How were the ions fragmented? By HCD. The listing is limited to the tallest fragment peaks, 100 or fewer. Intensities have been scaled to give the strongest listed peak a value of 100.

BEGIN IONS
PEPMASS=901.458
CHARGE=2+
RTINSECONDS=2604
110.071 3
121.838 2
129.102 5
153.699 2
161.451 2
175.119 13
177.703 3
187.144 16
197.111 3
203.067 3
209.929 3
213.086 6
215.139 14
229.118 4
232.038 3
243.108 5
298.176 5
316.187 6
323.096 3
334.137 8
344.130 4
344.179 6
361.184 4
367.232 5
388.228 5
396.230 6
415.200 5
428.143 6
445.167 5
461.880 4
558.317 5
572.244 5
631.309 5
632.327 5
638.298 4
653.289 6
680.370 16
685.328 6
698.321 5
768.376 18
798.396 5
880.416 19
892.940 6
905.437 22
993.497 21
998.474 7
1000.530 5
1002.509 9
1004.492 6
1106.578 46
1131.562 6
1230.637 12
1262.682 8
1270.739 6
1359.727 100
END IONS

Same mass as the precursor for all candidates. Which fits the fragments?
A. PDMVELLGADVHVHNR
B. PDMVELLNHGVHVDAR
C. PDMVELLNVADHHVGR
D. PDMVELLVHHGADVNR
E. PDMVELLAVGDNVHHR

Answer D: PDMVELLVHHGADVNR.

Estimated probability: 0.99
Peak assignments:
y1 175.119
y3 388.228
y6 631.309
y7 768.376
y8 905.437
y9 1004.492
y12 1359.727
y12++ 680.370
b2 213.086
b3 344.130
b5 572.244
b6 685.328
b7 798.396
p-NH3++ 892.940
internal VE 229.118
immonium H 110.071